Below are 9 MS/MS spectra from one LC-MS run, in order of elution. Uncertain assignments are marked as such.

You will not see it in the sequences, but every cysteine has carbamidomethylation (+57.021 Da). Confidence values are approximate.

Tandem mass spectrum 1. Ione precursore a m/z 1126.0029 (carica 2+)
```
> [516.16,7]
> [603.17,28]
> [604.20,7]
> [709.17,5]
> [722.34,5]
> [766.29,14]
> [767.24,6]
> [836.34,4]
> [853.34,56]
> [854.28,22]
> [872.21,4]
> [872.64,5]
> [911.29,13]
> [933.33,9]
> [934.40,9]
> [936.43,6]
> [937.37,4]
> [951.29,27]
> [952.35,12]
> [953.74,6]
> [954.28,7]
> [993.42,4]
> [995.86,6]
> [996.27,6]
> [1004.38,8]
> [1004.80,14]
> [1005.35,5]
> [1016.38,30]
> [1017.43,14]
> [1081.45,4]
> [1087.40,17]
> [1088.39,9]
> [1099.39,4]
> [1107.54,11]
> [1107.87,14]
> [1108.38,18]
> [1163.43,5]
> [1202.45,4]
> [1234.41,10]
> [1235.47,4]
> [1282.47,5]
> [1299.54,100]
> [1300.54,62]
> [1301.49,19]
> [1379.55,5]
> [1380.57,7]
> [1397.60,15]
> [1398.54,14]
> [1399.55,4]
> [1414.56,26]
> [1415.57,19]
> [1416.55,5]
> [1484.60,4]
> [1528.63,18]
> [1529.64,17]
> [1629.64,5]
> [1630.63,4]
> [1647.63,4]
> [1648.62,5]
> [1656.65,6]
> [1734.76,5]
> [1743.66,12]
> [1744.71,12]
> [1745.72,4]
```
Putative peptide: LETYSQNDPDAYSYSGGLNR as its M+1 isotope (confidence 0.99)
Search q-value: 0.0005; Precursor neutral mass: 2249.991 Da (M+1 peak)
Matched peaks: y5 (516.16); y6 (603.17); y6 M+1 (604.20); b6 (722.34); y7 (766.29); y7 M+1 (767.24); y8 (853.34); y8 M+1 (854.28); y16²⁺ (872.21); b8-H2O (933.33); b8 (951.29); b8 M+1 (952.35); y17²⁺ (953.74); y18²⁺ (1004.80); y9 (1016.38); y9 M+1 (1017.43); y10 (1087.40); y10 M+1 (1088.39); b10 (1163.43); y11 (1202.45); b11 (1234.41); b11 M+1 (1235.47); y12-NH3 (1282.47); y12 (1299.54); y12 M+1 (1300.54); b12-H2O (1379.55); b12-NH3 (1380.57); b12 (1397.60); b12 M+1 (1398.54); y13 (1414.56); y13 M+1 (1415.57); b13 (1484.60); y14 (1528.63); y14 M+1 (1529.64); b14-H2O (1629.64); b14 (1647.63); b14 M+1 (1648.62); y15 (1656.65); b15 (1734.76); y16 (1743.66); y16 M+1 (1744.71)

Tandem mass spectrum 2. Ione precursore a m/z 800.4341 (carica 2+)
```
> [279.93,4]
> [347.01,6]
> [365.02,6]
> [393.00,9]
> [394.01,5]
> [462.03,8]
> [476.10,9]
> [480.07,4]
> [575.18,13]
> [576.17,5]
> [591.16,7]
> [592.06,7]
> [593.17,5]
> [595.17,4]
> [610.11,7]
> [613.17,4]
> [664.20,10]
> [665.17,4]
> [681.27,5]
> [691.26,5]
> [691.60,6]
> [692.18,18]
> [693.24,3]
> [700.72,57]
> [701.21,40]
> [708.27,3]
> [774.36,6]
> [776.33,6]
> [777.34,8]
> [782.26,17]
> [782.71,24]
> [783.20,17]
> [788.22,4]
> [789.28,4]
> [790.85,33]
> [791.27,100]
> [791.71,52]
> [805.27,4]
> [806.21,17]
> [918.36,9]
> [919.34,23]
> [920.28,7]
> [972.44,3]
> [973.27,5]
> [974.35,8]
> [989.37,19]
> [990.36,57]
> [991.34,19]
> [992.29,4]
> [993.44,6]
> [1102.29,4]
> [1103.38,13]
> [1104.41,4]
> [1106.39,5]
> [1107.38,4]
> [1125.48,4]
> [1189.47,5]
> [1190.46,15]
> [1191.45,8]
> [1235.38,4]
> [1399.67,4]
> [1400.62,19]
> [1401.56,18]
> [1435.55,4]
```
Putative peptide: QAPISIALNTN[Deamidated]EVTK (confidence 0.90); or QAPISIALN[Deamidated]TNEVTK (confidence 0.05)
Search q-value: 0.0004; Precursor neutral mass: 1598.854 Da
Matched peaks, taking the likeliest candidate: b3-NH3 (279.93); y3 (347.01); b4-NH3 (393.00); y4 (476.10); b5-NH3 (480.07); y5 (591.16); b6 (610.11); b7-NH3 (664.20); b7-NH3 M+1 (665.17); b7 (681.27); y6 (692.18); y6 M+1 (693.24); y13²⁺ (700.72); b8-H2O (776.33); b8-NH3 (777.34); y7-H2O (788.22); precursor-H2O²⁺ (791.27); y7 (806.21); y8 (919.34); y8 M+1 (920.28); y9-H2O (972.44); y9-NH3 (973.27); y9 (990.36); y9 M+1 (991.34); y10 (1103.38); y10 M+1 (1104.41); b11-H2O (1106.39); y11 (1190.46); y11 M+1 (1191.45); b12-H2O (1235.38); y13 (1400.62); y13 M+1 (1401.56); b14-H2O (1435.55)

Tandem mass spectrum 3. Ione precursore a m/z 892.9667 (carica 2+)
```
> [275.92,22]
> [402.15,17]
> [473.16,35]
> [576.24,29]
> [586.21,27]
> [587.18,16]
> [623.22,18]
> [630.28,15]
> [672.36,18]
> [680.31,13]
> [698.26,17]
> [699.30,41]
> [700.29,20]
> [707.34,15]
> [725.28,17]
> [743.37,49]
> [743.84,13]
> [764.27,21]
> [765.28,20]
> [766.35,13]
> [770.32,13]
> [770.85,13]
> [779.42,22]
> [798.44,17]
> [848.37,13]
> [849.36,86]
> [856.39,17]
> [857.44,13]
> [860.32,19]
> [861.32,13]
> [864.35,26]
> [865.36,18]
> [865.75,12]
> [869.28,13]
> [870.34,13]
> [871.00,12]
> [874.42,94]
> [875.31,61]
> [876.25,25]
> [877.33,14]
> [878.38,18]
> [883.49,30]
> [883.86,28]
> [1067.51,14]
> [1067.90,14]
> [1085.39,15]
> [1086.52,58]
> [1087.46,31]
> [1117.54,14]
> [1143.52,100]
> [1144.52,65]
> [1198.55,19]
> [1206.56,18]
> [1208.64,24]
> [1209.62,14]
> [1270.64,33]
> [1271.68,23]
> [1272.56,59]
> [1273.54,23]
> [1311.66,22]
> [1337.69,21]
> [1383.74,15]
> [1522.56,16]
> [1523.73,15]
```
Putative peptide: LIATLEGPEGNIEWNK as its M+1 isotope (confidence 0.50); or LIATLEGPEGNLEWNK as its M+1 isotope (confidence 0.50)
Precursor neutral mass: 1783.919 Da (M+1 peak)
Matched peaks, taking the likeliest candidate: y4 (576.24); y5-NH3 (672.36); b7-H2O (680.31); b7 (698.26); y13²⁺ (743.84); y14²⁺ (779.42); y7 (860.32); y7 M+1 (861.32); precursor-H2O²⁺ (883.49); a11 (1067.51); y9 (1086.52); y9 M+1 (1087.46); y10 (1143.52); y10 M+1 (1144.52); b12 (1208.64); b12 M+1 (1209.62); y11 (1272.56); y11 M+1 (1273.54); b13 (1337.69)

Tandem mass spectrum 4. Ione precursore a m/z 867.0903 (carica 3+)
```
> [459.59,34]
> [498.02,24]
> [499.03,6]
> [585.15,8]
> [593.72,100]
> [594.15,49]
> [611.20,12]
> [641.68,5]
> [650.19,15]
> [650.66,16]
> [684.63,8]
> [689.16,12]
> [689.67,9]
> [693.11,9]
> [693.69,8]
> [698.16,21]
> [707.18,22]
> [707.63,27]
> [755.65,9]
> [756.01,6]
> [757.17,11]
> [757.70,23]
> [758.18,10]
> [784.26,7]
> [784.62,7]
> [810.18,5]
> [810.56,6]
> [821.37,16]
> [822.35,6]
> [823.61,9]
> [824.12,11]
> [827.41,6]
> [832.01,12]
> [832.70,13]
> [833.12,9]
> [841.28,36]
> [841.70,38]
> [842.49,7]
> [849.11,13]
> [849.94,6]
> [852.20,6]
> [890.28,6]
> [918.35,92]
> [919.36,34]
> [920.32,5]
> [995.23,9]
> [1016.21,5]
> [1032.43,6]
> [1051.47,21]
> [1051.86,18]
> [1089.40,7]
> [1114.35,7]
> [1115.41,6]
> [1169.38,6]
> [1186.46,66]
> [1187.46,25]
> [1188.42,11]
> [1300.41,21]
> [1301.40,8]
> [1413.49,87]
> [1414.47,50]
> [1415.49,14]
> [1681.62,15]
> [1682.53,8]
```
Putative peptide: STTWTHVDGEWLPGNPPLIGPTSH (confidence 0.90)
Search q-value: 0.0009; Precursor neutral mass: 2598.249 Da
Matched peaks: y9²⁺ (459.59); y5 (498.02); y5 M+1 (499.03); y12-NH3²⁺ or y12-H2O²⁺ (585.15); y12²⁺ (593.72); y6 (611.20); y13²⁺ (650.19); b12-H2O²⁺ (698.16); b12²⁺ (707.63); b13²⁺ (755.65); b14²⁺ (784.26); y8 (821.37); y8 M+1 (822.35); y16-H2O²⁺ (827.41); b15²⁺ (841.70); b16²⁺ (890.28); y9 (918.35); y9 M+1 (919.36); b18²⁺ (995.23); y10 (1032.43); b19²⁺ (1051.47); y11 (1089.40); b10 (1114.35); b10 M+1 (1115.41); y12 (1186.46); y12 M+1 (1187.46); b11 (1300.41); b11 M+1 (1301.40); b12 (1413.49); b12 M+1 (1414.47); b15 (1681.62); b15 M+1 (1682.53)

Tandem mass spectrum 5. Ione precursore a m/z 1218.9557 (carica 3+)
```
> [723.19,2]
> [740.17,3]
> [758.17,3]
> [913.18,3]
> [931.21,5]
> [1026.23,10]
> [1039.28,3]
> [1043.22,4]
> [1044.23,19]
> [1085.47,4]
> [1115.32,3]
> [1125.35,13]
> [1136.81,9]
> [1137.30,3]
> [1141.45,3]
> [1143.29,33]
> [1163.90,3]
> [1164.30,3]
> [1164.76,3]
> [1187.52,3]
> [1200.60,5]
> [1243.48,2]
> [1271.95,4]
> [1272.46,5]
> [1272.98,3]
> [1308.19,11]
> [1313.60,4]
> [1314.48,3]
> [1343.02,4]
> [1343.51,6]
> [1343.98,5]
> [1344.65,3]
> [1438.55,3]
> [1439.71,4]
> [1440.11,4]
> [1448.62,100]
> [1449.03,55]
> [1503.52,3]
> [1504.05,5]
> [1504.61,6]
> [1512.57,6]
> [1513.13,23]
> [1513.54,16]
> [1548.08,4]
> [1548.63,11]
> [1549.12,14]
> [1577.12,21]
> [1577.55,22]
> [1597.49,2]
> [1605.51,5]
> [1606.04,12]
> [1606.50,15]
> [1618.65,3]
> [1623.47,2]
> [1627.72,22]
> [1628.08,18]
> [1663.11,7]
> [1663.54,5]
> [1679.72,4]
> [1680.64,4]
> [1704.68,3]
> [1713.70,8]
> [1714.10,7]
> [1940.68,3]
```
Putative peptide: NITATGAEPLAATDN[Deamidated]LNFGNPEKPEIMGQLVEAVK as its M+1 isotope (confidence 0.30); or NITATGAEPLAATDNLN[Deamidated]FGNPEKPEIMGQLVEAVK as its M+1 isotope (confidence 0.30); or NITATGAEPLAATDNLNFGN[Deamidated]PEKPEIMGQLVEAVK as its M+1 isotope (confidence 0.20); or NITATGAEPLAATDNLNFGNPEKPEIMGQ[Deamidated]LVEAVK as its M+1 isotope (confidence 0.05)
Precursor neutral mass: 3653.845 Da (M+1 peak)
Matched peaks, taking the likeliest candidate: b8 (758.17); y33³⁺ (1143.29); y24²⁺ (1308.19); y12 (1313.60); y12 M+1 (1314.48); y27²⁺ (1448.62); y28²⁺ (1513.13); y29²⁺ (1549.12); y30²⁺ (1577.55); y31²⁺ (1627.72); y32²⁺ (1663.54); y33²⁺ (1714.10)

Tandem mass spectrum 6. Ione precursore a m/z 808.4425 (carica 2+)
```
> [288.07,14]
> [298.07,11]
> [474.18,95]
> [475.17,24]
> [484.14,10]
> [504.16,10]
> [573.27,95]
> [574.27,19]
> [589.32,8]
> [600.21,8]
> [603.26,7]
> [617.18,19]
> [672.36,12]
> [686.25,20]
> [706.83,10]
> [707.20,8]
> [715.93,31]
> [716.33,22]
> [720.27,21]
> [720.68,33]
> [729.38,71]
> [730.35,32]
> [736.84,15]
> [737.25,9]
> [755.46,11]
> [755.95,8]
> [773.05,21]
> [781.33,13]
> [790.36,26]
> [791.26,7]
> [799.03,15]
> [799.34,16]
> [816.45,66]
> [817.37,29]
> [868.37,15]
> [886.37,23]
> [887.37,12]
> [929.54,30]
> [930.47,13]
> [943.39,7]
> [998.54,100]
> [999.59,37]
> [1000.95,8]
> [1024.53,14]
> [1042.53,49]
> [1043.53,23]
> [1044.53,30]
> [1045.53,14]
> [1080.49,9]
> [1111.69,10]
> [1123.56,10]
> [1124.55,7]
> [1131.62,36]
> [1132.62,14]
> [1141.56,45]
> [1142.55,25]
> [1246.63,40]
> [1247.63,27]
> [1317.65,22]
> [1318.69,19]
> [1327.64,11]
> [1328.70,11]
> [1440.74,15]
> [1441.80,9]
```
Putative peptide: LALADSDLSGVVWLR as its M+1 isotope (confidence 0.45); or IALADSDLSGVVWLR as its M+1 isotope (confidence 0.45)
Precursor neutral mass: 1614.870 Da (M+1 peak)
Matched peaks, taking the likeliest candidate: y2 (288.07); b3 (298.07); y3 (474.18); y3 M+1 (475.17); b5 (484.14); y4 (573.27); y4 M+1 (574.27); y5 (672.36); b7 (686.25); y13²⁺ (715.93); y6 (729.38); y6 M+1 (730.35); b8-H2O (781.33); precursor-H2O²⁺ (799.03); b8 (799.34); y7 (816.45); y7 M+1 (817.37); b9-H2O (868.37); b9 (886.37); b9 M+1 (887.37); y8 (929.54); y8 M+1 (930.47); b10 (943.39); b11-H2O (1024.53); b11 (1042.53); b11 M+1 (1043.53); y9 (1044.53); y9 M+1 (1045.53); b12-H2O (1123.56); y10 (1131.62); y10 M+1 (1132.62); b12 (1141.56); b12 M+1 (1142.55); y11 (1246.63); y11 M+1 (1247.63); y12 (1317.65); y12 M+1 (1318.69); b13 (1327.64); b14 (1440.74); b14 M+1 (1441.80)

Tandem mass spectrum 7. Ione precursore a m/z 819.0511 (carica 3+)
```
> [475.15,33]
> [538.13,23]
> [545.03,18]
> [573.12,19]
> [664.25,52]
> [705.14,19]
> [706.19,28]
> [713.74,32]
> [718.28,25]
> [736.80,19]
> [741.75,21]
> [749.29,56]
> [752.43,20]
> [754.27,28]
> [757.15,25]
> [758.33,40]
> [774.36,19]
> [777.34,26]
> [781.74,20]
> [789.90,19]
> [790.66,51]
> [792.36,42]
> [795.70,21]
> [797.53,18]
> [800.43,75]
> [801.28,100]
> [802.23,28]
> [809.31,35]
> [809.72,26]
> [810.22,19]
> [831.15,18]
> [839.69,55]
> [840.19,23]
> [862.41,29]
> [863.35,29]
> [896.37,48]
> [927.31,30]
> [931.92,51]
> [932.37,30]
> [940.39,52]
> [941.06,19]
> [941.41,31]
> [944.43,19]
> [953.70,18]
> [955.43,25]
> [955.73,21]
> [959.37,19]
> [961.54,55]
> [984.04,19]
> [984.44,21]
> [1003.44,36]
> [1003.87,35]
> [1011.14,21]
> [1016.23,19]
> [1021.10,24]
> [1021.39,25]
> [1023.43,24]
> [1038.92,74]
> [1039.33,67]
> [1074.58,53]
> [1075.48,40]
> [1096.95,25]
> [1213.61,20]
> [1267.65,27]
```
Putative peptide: NADNATDQDAILDSAYLDVAGFR (confidence 0.90)
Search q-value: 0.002; Precursor neutral mass: 2454.131 Da
Matched peaks: y6 (664.25); b15-H2O²⁺ (749.29); b15²⁺ (758.33); y7 (777.34); b16²⁺ (839.69); b17²⁺ (896.37); b9-H2O (927.31); y8 (940.39); b19²⁺ (1003.44); b10 (1016.23); y19²⁺ (1021.39); b20²⁺ (1038.92); y11 (1213.61)

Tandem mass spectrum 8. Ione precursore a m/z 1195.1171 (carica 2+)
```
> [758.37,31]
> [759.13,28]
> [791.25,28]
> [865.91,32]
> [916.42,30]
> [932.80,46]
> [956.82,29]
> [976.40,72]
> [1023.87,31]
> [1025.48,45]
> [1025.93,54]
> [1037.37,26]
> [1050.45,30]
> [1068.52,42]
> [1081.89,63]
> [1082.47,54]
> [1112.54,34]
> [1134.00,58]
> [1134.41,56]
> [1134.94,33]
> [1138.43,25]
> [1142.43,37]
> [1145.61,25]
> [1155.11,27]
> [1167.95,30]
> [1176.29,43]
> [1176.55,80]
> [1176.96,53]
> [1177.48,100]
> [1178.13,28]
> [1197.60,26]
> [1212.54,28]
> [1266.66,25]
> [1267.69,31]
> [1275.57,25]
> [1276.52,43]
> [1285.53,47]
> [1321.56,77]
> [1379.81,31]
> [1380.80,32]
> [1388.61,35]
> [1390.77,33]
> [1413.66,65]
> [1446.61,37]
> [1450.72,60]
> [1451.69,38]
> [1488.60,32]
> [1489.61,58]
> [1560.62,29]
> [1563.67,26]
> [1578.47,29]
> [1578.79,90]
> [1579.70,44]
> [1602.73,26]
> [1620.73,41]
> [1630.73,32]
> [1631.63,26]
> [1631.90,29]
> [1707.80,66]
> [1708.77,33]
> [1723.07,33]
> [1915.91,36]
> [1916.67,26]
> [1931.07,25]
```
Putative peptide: LLLGEGVEKEETDFAAEVAAAVK (confidence 0.90)
Precursor neutral mass: 2388.220 Da
Matched peaks: y8 (758.37); b17²⁺ (916.42); y10 (976.40); y20²⁺ (1025.93); b10-H2O (1050.45); b10 (1068.52); y21²⁺ (1082.47); y22²⁺ (1138.43); b11 (1197.60); y13 (1321.56); b13 (1413.66); y14 (1450.72); y14 M+1 (1451.69); b14 (1560.62); y15 (1578.79); y15 M+1 (1579.70); y16 (1707.80); y16 M+1 (1708.77); b18 (1931.07)

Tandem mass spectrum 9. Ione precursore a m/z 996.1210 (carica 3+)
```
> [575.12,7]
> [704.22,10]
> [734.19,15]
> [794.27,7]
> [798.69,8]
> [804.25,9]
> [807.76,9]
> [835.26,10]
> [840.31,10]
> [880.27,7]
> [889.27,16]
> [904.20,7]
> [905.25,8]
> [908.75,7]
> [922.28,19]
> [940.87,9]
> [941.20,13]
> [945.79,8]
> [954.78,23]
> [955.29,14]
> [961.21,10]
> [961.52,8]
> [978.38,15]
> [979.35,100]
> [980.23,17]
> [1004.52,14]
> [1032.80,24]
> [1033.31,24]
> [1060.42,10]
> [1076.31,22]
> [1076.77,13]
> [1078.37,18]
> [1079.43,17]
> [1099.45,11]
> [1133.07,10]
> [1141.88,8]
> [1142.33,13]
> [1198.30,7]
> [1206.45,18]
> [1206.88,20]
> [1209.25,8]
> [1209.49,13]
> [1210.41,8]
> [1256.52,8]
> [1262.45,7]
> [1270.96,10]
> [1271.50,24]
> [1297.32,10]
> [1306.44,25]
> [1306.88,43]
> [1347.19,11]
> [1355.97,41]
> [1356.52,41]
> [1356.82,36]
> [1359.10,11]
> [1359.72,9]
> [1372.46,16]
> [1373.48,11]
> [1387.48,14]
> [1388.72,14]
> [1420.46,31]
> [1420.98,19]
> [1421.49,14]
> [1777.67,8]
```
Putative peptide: GLVN[Deamidated]GEYDHLPEAAFYMVGSMEEAVEK (confidence 0.60)
Precursor neutral mass: 2985.341 Da
Matched peaks: y5 (575.12); y6 (704.22); b7 or b14²⁺ (734.19); b15²⁺ (807.76); y7 (835.26); b16-H2O²⁺ (880.27); b16²⁺ (889.27); y8-H2O (904.20); y8-NH3 (905.25); y8 (922.28); b17-H2O²⁺ (945.79); b17²⁺ (954.78); y9 (979.35); y9 M+1 (980.23); b18²⁺ (1004.52); b19²⁺ (1032.80); y10-H2O or y19-H2O²⁺ (1060.42); b20²⁺ (1076.31); y10 (1078.37); b10 (1099.45); b21-H2O²⁺ (1133.07); b21²⁺ (1142.33); b22²⁺ (1206.88); y11 (1209.49); y11 M+1 (1210.41); b23²⁺ (1271.50); b24²⁺ (1306.88); b25-H2O²⁺ (1347.19); b25²⁺ (1355.97); y24²⁺ (1359.10); y12 (1372.46); y12 M+1 (1373.48); b26²⁺ (1420.46); b16 (1777.67)

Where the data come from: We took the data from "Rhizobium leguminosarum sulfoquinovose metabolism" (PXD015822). The sample under study is from Rhizobium cf. leguminosarum. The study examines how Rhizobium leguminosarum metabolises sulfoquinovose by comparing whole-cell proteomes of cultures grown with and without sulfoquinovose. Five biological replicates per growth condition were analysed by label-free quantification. The digestion used trypsin. Fragmentation by CID; spectra measured on LTQ Orbitrap Elite. The fragment scans are low resolution (about ±0.5 m/z).